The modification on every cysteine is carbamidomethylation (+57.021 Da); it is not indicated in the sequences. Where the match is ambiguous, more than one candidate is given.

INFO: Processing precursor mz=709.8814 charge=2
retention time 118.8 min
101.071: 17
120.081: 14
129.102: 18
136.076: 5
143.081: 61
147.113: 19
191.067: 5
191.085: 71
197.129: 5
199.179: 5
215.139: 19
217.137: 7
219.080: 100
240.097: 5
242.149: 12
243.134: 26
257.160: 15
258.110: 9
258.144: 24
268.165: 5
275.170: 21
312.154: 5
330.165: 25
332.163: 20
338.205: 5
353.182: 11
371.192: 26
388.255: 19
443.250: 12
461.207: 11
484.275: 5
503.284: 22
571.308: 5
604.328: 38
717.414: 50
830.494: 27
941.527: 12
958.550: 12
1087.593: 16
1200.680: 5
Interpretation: SMLEQILTDIQK
Confidence: 0.99
Chemical formula: C61H107N15O21S; Calculated mass: 1417.7487 Da; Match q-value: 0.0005; Precursor neutral mass: 1417.748 Da
Assignments: b2 219.080; a2 191.085; y6 717.414; y5 604.328; y7 830.494; LE internal 243.134; LEQ internal 371.192; LTD internal 330.165; y2-17 258.144; y4 503.284; y2 275.170; b3 332.163; LT internal 215.139; y3 388.255; y1 147.113; y1-18 129.102; imm(Q) 101.071; y9 1087.593; y2-18 257.160; ILTD internal 443.250; y8 958.550; y8-17 941.527; QI internal 242.149; LEQ-18 internal 353.182; b4 461.207; EQ internal 258.110; y10 1200.680; LEQI internal 484.275; EQ-18 internal 240.097; LT-18 internal 197.129; LTD-18 internal 312.154

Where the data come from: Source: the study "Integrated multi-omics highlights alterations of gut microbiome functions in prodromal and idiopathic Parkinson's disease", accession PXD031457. Recorded for this sample: organism: human gut metagenome; material: feces. The digestion used trypsin. The spectra were recorded on Q Exactive HF.